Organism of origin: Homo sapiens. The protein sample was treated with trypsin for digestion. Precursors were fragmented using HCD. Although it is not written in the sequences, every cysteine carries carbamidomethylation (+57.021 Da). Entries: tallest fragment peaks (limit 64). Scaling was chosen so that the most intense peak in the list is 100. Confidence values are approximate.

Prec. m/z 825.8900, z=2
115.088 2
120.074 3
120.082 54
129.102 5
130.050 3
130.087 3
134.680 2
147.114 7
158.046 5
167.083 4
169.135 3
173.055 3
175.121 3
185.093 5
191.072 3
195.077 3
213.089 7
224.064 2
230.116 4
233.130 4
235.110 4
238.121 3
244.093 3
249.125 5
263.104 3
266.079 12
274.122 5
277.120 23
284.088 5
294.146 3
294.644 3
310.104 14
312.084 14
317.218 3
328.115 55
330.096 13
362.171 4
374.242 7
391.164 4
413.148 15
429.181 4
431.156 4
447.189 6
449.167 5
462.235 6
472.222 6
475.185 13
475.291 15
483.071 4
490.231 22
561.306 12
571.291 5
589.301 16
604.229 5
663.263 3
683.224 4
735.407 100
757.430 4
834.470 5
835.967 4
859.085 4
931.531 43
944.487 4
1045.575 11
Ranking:
1. [Acetyl]-DGDFENPVPYTGAVK	99%
PTMs: acetylation on the N-terminus
Precursor mass error: +4.9 ppm
Share of listed intensity explained: 61%
Neutral mass: 1649.765 Da
Order not shown by the fragments: G2-D3, F4-E5, P9-Y10, A13-V14
Fragment ions:
  147.114 y1 +K
  317.218 y3 +AV
  374.242 y4 +G
  475.291 y5 +T
  735.407 y7 +PY
  834.470 y8 +V
  931.531 y9 +P
  1045.575 y10 +N
  158.046 b1 +[Acetyl]-D
  330.096 b3 +GD
  129.102 y1-H2O
  130.087 y1-NH3
  312.084 b3-H2O
  130.050 a1
  173.055 int GD
  230.116 int TGA
  235.110 int DF-CO
  244.093 int EN
  249.125 int FE-CO
  263.104 int DF
  277.120 int FE
  362.171 int PYT
  391.164 int FEN
  449.167 int GDFE
  490.231 int PYTGA
  589.301 int PYTGAV
  120.082 F immonium